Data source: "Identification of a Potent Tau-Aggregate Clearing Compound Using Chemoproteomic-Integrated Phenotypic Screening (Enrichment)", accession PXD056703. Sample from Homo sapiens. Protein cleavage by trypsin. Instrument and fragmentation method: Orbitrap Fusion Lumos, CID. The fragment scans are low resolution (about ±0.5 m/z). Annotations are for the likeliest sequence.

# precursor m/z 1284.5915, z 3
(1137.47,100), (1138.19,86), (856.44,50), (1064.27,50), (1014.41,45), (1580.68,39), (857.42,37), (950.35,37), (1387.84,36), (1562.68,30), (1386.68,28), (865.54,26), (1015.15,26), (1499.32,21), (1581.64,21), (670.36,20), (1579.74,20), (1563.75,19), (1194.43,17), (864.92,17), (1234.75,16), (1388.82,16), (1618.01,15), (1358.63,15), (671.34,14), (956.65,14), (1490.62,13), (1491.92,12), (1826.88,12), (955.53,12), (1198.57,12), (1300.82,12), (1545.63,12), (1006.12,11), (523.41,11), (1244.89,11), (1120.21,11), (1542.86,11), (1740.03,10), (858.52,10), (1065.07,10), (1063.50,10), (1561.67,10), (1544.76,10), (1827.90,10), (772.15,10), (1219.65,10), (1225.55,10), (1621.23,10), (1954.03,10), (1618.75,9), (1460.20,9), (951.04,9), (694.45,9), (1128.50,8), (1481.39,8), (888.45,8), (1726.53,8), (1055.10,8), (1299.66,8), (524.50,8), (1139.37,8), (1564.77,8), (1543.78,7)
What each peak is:
523.41: y2 +FK(tmt)
670.36: y3 +F
856.44: y5 +GE
955.53: y6 +V
1198.57: y8 +DQ
1299.66: y9 +T
1386.68: y10 +S
1542.86: y12 +GV
772.15: y12^2
864.92: y14^2 +GE
950.35: y16^2 +GL
1014.41: y17^2 +Q
1063.50: y18^2 +V
1358.63: y23^2
1726.53: b16
1006.12: b19^2 +VQG
1137.47: y19^2 or b11
1543.78: y12 isotope
Ranking:
1) TDADSESDNSDNNTIFVQGLGEGVSTDQVGEFFK(tmt), very likely, 90%
Formula: C160[13C]4H248N41[15N]O65
Matched intensity: 35%
Protein's organism: Homo sapiens
Observed mass: 3850.753 Da